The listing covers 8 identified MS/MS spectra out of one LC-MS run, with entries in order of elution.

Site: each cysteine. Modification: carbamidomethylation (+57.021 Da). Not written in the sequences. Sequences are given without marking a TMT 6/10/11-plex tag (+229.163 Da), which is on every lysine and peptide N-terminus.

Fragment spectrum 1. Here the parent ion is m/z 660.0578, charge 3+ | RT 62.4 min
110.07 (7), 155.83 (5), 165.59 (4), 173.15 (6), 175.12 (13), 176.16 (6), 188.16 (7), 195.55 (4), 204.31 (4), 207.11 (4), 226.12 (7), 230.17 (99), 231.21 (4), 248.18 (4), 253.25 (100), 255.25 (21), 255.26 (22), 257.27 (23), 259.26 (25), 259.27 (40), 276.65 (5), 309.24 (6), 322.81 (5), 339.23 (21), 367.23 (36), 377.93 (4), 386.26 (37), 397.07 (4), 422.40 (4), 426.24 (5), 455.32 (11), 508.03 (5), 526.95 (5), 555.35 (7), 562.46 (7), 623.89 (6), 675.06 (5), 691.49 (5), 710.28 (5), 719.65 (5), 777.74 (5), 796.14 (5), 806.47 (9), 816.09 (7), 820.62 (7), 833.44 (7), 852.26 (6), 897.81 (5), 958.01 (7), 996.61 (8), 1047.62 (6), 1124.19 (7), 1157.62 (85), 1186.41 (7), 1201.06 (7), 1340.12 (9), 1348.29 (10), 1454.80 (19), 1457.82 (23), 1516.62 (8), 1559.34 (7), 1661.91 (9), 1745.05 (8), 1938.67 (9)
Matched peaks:
175.12 y1 +R
833.44 y8
1157.62 y12
806.47 y14^2 +PK
367.23 b1 +H
623.89 b8^2
339.23 a1
226.12 int(PGA)
426.24 int(PGAVT)
110.07 imm. H
230.17 intact tag
Top candidate: HPKPGAVTSAAQLSR
P(correct): 0.90
Source protein: Multifunctional protein CAD (MGAL_10B027327, A0A8B6FPV1)

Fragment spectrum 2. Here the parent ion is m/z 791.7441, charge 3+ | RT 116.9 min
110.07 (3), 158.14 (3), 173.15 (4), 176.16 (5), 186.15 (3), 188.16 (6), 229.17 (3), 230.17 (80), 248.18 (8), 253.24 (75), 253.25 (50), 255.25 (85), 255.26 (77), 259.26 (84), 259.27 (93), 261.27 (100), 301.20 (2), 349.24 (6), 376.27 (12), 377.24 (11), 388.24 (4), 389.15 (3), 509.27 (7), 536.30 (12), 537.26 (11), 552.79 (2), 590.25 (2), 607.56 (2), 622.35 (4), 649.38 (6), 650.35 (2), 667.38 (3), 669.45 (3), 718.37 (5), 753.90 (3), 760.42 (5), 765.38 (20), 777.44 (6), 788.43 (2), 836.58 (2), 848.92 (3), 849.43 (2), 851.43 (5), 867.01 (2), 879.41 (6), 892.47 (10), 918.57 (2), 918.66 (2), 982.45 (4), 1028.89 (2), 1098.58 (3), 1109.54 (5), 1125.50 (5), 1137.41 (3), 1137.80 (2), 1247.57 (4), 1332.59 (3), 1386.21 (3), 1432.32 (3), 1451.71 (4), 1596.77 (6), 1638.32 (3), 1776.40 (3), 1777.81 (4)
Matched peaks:
376.27 y1 +K
536.30 y2 +C
649.38 y3 +I
777.44 y4 +Q
892.47 y5 +D
377.24 b1 +F
537.26 b2 +C
650.35 b3 +I
765.38 b4 +D
879.41 b5 +N
1596.77 b9
349.24 a1
509.27 a2
622.35 a3
851.43 a5
230.17 intact tag
Top candidate: FCIDNMNKDQICK
P(correct): 0.90
Source protein: Large ribosomal subunit protein mL43 (MGAL_10B021273, A0A8B6CZ87)

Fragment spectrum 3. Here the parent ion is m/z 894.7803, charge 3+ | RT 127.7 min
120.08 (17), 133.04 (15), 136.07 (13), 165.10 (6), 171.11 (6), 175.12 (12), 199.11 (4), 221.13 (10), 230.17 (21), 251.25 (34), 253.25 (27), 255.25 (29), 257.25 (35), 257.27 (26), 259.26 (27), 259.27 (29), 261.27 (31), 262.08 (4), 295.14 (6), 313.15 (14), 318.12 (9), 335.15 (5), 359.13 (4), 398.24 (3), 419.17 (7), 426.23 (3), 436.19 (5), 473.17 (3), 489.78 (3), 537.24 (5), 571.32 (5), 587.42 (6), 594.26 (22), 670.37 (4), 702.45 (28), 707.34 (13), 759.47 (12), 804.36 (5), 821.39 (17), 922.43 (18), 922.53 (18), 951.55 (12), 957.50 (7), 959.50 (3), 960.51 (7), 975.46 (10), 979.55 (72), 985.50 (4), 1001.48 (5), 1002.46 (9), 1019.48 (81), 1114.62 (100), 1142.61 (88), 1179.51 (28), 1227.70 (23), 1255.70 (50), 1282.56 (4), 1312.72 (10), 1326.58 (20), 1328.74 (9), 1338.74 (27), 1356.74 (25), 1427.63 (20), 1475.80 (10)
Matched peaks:
175.12 y1 +R
335.15 y2 +C
436.19 y3 +T
537.24 y4 +T
594.26 y5 +G
707.34 y6 +L
821.39 y7 +N
922.43 y8 +T
1019.48 y9 +P
1179.51 y10 +C
1326.58 y11 +F
1427.63 y12 +T
587.42 b1 +K
702.45 b2 +D
759.47 b3 +G
922.53 b4 +Y
979.55 b5 +G
1142.61 b6 +Y
1255.70 b7 +L
1356.74 b8 +T
318.12 y2-17
419.17 y3-17
804.36 y7-17
1001.48 y9-18
1002.46 y9-17
1338.74 b8-18
951.55 a5
1114.62 a6
1227.70 a7
171.11 int(LG)
199.11 int(PT)
262.08 int(TC)
295.14 int(PTN-18)
313.15 int(PTN)
359.13 int(CPT)
426.23 int(PTNL)
473.17 int(CPTN)
120.08 imm. F
133.04 imm. C(cam)
136.07 imm. Y
230.17 intact tag
Top candidate: KDGYGYLTFCPTNLGTTCR
P(correct): 0.99
Source protein: Arginine kinase (MGAL_10B039074, A0A8B6G3L2)

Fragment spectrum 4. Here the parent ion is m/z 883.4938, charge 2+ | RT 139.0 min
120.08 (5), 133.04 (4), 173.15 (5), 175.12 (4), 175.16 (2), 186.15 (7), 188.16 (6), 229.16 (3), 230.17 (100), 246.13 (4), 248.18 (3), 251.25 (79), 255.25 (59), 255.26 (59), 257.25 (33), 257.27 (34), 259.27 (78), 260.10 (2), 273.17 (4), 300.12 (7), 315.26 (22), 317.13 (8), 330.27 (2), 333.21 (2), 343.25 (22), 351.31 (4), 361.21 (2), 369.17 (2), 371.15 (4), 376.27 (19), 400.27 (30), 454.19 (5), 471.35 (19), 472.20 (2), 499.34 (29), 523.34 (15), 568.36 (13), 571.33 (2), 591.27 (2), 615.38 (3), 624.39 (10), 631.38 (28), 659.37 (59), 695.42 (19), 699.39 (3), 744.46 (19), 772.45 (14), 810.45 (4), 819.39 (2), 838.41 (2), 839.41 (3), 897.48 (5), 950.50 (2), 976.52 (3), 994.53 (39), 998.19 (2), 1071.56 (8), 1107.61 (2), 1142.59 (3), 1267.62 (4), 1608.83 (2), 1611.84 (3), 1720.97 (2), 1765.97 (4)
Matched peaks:
376.27 y1 +K
523.34 y2 +F
624.39 y3 +T
695.42 y4 +A
810.45 y5 +D
897.48 y6 +S
994.53 y7 +P
1107.61 y8 +I
343.25 b1 +L
400.27 b2 +G
499.34 b3 +V
659.37 b4 +C
772.45 b5 +I
1071.56 b8 +PSD
976.52 y7-18
315.26 a1
471.35 a3
631.38 a4
744.46 a5
1765.97 precursor
300.12 int(PSD)
317.13 int(GVC)
371.15 int(PSDA)
472.20 int(PSDAT)
120.08 imm. F
133.04 imm. C(cam)
230.17 intact tag
Top candidate: LGVCIPSDATFK
P(correct): 0.99
Source protein: G8 domain-containing protein (MGAL_10B035197, A0A8B6DQH2)

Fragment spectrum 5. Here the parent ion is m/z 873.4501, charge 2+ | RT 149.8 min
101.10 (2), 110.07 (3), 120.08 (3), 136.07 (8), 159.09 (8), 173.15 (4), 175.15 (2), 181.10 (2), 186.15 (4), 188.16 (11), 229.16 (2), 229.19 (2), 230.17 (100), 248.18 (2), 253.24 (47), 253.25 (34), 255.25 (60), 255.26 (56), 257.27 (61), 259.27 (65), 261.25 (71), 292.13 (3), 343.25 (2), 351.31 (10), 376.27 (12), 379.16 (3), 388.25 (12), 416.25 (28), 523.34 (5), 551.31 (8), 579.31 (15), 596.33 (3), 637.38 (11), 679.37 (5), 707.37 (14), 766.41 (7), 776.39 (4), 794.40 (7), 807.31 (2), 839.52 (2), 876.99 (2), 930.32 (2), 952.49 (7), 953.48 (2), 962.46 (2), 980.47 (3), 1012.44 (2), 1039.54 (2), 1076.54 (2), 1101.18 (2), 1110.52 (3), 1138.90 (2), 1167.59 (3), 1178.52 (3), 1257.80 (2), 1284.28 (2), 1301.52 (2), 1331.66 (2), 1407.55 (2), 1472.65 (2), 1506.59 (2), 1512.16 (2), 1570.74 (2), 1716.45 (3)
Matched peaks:
376.27 y1 +K
523.34 y2 +F
637.38 y3 +N
952.49 y5 +WE
1039.54 y6 +S
1167.59 y7 +Q
416.25 b1 +W
579.31 b2 +Y
707.37 b3 +Q
794.40 b4 +S
980.47 b5 +W
776.39 b4-18
962.46 b5-18
388.25 a1
551.31 a2
679.37 a3
766.41 a4
379.16 int(YQS)
120.08 imm. F
136.07 imm. Y
159.09 imm. W
230.17 intact tag
Top candidate: WYQSWENFK
P(correct): 0.99
Source protein: Mitochondrial import inner membrane translocase subunit TIM44 (MGAL_10B046985, A0A8B6H3K7)

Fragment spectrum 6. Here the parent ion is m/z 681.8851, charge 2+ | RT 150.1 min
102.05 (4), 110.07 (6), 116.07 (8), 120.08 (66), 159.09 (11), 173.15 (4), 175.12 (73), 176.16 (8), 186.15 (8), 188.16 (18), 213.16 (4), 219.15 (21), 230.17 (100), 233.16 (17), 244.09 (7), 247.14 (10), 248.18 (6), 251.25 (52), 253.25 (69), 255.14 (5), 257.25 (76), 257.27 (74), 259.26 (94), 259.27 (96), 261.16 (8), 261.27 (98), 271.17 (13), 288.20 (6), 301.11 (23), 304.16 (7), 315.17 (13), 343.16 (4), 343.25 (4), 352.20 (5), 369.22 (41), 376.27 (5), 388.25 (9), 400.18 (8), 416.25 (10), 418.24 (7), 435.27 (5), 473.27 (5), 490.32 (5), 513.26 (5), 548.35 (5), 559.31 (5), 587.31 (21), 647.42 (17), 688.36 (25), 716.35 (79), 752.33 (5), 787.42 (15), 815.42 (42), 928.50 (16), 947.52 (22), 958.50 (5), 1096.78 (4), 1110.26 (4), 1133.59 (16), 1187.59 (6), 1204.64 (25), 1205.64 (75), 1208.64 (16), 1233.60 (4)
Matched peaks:
175.12 y1 +R
288.20 y2 +L
435.27 y3 +F
548.35 y4 +L
647.42 y5 +V
947.52 y8 +GNE
416.25 b1 +W
473.27 b2 +G
587.31 b3 +N
716.35 b4 +E
815.42 b5 +V
928.50 b6 +L
271.17 y2-17
418.24 y3-17
388.25 a1
559.31 a3
688.36 a4
787.42 a5
301.11 int(GNE)
343.16 int(NEV)
400.18 int(GNEV)
102.05 imm. E
120.08 imm. F
159.09 imm. W
230.17 intact tag
Top candidate: WGNEVLFLR
P(correct): 0.99

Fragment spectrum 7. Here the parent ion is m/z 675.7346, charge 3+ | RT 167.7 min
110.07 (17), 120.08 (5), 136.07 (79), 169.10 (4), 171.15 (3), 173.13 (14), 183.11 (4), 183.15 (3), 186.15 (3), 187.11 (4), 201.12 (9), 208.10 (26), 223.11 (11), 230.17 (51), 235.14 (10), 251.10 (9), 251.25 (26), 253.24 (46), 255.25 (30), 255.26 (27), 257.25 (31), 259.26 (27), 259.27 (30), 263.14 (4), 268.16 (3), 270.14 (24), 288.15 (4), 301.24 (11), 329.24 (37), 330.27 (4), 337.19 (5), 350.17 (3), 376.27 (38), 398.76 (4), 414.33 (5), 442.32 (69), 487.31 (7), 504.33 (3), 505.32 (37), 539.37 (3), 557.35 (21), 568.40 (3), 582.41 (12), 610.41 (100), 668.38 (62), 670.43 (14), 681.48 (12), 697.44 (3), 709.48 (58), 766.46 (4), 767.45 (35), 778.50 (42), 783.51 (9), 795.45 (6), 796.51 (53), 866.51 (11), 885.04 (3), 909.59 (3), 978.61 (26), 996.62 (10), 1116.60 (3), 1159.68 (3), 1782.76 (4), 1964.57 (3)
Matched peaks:
376.27 y1 +K
505.32 y2 +E
668.38 y3 +Y
767.45 y4 +V
866.51 y5 +V
1116.60 y7 +SY
329.24 b1 +V
442.32 b2 +L
539.37 b3 +P
610.41 b4 +A
709.48 b5 +V
796.51 b6 +S
909.59 b7 +I
996.62 b8 +S
1159.68 b9 +Y
487.31 y2-18
778.50 b6-18
978.61 b8-18
301.24 a1
414.33 a2
582.41 a4
681.48 a5
169.10 int(PA)
173.13 int(SI-28)
183.11 int(SI-18)
187.11 int(VS)
201.12 int(SI)
223.11 int(SY-28)
235.14 int(YV-28)
251.10 int(SY)
263.14 int(YV)
268.16 int(PAV)
270.14 int(SIS-18)
288.15 int(SIS)
350.17 int(SYV)
136.07 imm. Y
230.17 intact tag
Top candidate: VLPAVSISYVVYEK
P(correct): 0.99
Source protein: Protein crumbs (MGAL_10B074294, A0A8B6GB06)

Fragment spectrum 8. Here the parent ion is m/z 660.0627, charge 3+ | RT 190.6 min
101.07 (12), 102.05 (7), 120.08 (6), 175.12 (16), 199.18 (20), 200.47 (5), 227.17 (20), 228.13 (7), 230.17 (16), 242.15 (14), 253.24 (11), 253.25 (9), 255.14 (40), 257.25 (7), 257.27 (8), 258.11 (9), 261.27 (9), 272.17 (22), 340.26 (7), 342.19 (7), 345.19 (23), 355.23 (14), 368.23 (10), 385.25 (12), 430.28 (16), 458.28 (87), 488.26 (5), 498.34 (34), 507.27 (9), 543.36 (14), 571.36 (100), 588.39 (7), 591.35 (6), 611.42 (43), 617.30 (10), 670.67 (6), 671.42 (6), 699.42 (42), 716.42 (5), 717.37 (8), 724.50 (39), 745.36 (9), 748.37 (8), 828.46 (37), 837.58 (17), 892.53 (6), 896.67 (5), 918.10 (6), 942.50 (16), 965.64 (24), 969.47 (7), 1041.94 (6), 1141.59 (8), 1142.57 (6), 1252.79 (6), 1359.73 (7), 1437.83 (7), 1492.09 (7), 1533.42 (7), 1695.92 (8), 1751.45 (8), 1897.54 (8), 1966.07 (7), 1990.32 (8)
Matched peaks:
175.12 y1 +R
272.17 y2 +P
385.25 y3 +L
498.34 y4 +I
611.42 y5 +I
724.50 y6 +L
837.58 y7 +L
965.64 y9 +GA
345.19 b1 +D
458.28 b2 +L
571.36 b3 +I
699.42 b4 +Q
828.46 b5 +E
942.50 b6 +N
1141.59 b9 +AGA
255.14 y2-17
368.23 y3-17
430.28 a2
543.36 a3
199.18 int(LI-28)
227.17 int(LI)
242.15 int(IQ)
258.11 int(QE)
340.26 int(LLI)
355.23 int(LIQ)
101.07 imm. Q
102.05 imm. E
230.17 intact tag
Top candidate: DLIQENAGALLIILPR
P(correct): 0.99
Source protein: Nicalin (MGAL_10B066072, A0A8B6BPE2)

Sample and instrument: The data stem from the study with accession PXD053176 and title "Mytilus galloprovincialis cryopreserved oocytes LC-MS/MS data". The sample was obtained from Mytilus galloprovincialis. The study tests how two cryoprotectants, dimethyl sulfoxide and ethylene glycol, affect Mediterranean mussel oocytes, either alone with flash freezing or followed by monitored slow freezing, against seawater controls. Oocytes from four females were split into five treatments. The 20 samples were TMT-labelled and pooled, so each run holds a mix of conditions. Recorded for this sample: material: oocytes; multiplexed conditions: seawater control, DMSO 1.5 M, ethylene glycol 1.5 M, each cryoprotectant with flash freezing or monitored slow freezing; fraction: 7. The proteins were cleaved with trypsin. The instrument was LTQ Orbitrap Elite.